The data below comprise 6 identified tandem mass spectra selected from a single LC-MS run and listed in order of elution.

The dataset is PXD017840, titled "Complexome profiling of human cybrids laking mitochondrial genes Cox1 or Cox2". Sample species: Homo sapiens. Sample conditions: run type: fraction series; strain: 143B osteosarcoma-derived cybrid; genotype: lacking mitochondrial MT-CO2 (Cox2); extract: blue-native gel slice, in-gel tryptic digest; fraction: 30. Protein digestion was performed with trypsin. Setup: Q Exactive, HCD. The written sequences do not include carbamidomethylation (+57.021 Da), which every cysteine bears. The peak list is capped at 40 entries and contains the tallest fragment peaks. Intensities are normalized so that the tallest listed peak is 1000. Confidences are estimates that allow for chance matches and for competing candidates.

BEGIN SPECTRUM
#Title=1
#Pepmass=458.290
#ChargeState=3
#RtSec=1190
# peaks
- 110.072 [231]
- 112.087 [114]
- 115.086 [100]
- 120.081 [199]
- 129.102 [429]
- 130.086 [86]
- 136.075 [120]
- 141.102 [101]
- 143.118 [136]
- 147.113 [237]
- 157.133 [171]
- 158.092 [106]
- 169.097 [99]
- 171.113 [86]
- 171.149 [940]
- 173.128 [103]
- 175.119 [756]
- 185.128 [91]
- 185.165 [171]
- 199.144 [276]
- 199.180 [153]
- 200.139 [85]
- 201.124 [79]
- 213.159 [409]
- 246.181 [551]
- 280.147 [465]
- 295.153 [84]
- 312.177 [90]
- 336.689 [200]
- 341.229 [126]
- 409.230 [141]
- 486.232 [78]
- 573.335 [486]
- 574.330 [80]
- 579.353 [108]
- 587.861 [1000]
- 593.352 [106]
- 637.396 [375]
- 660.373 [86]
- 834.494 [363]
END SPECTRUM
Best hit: VVAIRPAIQIHR, high, 90%
Monoisotopic mass: 1371.8463 Da | Taxon: Homo sapiens
Interpreted peaks: [(110.072, "immonium H"), (112.087, "immonium R-NH3"), (141.102, "internal-PA-CO"), (143.118, "internal-VA-CO"), (157.133, "internal-AI-CO"), (158.092, "y1-NH3"), (169.097, "internal-PA"), (171.113, "internal-VA"), (171.149, "a2"), (175.119, "y1"), (185.128, "internal-AI"), (199.144, "b2"), (295.153, "y2-NH3"), (312.177, "y2"), (341.229, "internal-AIR"), (579.353, "y10-NH3++"), (587.861, "y10++"), (637.396, "y11++"), (834.494, "y7")]

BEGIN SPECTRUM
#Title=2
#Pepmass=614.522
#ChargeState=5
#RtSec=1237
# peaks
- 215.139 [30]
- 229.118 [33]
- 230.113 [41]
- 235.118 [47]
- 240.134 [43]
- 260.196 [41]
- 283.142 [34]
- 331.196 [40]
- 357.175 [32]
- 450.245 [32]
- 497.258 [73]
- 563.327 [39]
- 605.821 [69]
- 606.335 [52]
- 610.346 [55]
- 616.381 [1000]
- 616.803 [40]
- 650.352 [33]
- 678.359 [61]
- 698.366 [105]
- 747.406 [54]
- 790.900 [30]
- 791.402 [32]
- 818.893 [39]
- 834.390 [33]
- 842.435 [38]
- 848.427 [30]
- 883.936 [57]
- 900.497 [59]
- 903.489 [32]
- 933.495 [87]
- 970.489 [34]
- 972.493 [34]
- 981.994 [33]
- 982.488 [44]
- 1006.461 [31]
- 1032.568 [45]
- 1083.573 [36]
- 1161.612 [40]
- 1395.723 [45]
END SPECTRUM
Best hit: GQGTVLLHNSVPVADGQPHEVSVHINAHR, high, 90%
Monoisotopic mass: 3067.5700 Da | Taxon: Homo sapiens
Interpreted peaks: [(283.142, "internal-GQP"), (497.258, "y4"), (610.346, "y5"), (698.366, "y12++"), (747.406, "y6"), (790.900, "y14++"), (791.402, "y14++ isotope"), (848.427, "y15++"), (883.936, "y16++"), (933.495, "y8"), (981.994, "y18++"), (982.488, "y18++ isotope"), (1032.568, "y9"), (1161.612, "y10"), (1395.723, "y12")]

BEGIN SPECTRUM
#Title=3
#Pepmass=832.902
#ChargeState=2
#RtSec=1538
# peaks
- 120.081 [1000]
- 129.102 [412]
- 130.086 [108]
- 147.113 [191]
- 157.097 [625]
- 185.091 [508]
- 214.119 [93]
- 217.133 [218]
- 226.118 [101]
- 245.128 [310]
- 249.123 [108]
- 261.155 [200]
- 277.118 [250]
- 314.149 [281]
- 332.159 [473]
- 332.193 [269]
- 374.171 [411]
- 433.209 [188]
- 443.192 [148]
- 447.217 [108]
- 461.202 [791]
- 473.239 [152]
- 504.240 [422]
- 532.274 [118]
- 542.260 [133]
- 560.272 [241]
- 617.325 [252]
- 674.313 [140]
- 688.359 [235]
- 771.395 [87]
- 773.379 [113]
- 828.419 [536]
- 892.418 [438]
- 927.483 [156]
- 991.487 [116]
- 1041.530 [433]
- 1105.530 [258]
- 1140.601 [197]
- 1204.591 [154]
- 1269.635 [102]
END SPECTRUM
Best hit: SPFEVNVGM(+15.99)ALGDANK, very high, 99%
Monoisotopic mass: 1663.7876 Da | Taxon: Homo sapiens
Interpreted peaks: [(120.081, "immonium F"), (129.102, "y1-H2O"), (130.086, "y1-NH3"), (147.113, "y1"), (157.097, "a2"), (185.091, "b2"), (214.119, "internal-VN"), (217.133, "internal-PF-CO"), (245.128, "internal-PF"), (249.123, "internal-FE-CO"), (261.155, "y2"), (277.118, "internal-FE"), (314.149, "b3-H2O"), (332.159, "b3"), (332.193, "y3"), (374.171, "internal-PFE"), (433.209, "a4"), (443.192, "b4-H2O"), (447.217, "y4"), (461.202, "b4"), (473.239, "internal-PFEV"), (504.240, "y5"), (532.274, "a5"), (542.260, "b5-H2O"), (560.272, "b5"), (617.325, "y6"), (674.313, "b6"), (688.359, "y7"), (771.395, "y8-CH4SO"), (773.379, "b7"), (828.419, "y9-CH4SO"), (892.418, "y9"), (927.483, "y10-CH4SO"), (991.487, "y10"), (1041.530, "y11-CH4SO"), (1105.530, "y11"), (1140.601, "y12-CH4SO"), (1204.591, "y12"), (1269.635, "y13-CH4SO")]

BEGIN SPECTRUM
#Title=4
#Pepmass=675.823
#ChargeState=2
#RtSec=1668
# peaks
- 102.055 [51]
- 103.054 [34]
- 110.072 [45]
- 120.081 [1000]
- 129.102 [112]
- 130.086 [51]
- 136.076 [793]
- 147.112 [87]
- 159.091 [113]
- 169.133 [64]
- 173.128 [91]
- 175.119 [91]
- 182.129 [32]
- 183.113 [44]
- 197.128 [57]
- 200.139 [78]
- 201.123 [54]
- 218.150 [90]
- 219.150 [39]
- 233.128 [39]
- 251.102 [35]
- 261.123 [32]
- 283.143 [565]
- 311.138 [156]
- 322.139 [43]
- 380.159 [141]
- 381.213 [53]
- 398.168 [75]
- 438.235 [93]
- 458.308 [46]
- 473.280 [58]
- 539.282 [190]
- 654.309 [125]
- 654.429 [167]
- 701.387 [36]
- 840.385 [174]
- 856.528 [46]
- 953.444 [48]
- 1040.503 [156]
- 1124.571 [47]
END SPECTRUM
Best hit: FYSLWDTGYAK, very high, 99%
Monoisotopic mass: 1349.6292 Da | Taxon: Homo sapiens
Interpreted peaks: [(120.081, "immonium F"), (129.102, "y1-H2O"), (130.086, "y1-NH3"), (136.076, "immonium Y"), (147.112, "y1"), (159.091, "immonium W"), (200.139, "y2-H2O"), (201.123, "y2-NH3"), (218.150, "y2"), (251.102, "internal-YS"), (283.143, "a2"), (311.138, "b2"), (322.139, "internal-TGY"), (380.159, "b3-H2O"), (381.213, "y3"), (398.168, "b3"), (438.235, "y4"), (539.282, "y5"), (654.309, "y6"), (840.385, "y7"), (1040.503, "y9")]

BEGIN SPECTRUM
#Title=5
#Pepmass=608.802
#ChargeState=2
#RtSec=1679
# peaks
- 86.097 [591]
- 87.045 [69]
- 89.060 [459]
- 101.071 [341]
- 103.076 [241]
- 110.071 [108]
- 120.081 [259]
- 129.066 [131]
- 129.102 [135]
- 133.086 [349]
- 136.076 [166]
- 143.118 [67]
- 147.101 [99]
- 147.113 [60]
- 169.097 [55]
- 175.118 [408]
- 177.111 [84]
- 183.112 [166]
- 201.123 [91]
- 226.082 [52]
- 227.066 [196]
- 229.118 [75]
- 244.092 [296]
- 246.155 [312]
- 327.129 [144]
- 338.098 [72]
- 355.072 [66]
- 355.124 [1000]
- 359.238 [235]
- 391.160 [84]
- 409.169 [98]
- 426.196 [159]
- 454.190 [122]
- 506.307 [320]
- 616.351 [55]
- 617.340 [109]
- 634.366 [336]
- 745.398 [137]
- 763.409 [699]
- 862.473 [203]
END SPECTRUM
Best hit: (-17.03)-QDQVEQFLAR, very high, 99%
Monoisotopic mass: 1215.5884 Da | Taxon: Homo sapiens
Interpreted peaks: [(86.097, "immonium L/I"), (101.071, "immonium Q"), (120.081, "immonium F"), (175.118, "y1"), (201.123, "internal-VE-CO"), (227.066, "b2"), (229.118, "internal-VE"), (244.092, "internal-DQ"), (246.155, "y2"), (327.129, "a3"), (338.098, "b3-NH3"), (355.124, "b3"), (359.238, "y3"), (426.196, "a4"), (454.190, "b4"), (506.307, "y4"), (617.340, "y5-NH3"), (634.366, "y5"), (745.398, "y6-H2O"), (763.409, "y6"), (862.473, "y7")]

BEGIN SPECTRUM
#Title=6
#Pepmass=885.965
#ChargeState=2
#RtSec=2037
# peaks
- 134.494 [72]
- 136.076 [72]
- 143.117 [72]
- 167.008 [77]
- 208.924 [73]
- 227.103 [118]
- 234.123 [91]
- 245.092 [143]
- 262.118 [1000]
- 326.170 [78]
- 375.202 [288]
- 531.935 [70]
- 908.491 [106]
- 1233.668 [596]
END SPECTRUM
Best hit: FNLYPEVILASWYR, high, 90%
Monoisotopic mass: 1769.9141 Da | Taxon: Homo sapiens
Interpreted peaks: [(136.076, "immonium Y"), (227.103, "internal-PE"), (234.123, "a2"), (245.092, "b2-NH3"), (262.118, "b2"), (326.170, "internal-PEV"), (375.202, "b3"), (908.491, "y7"), (1233.668, "y10")]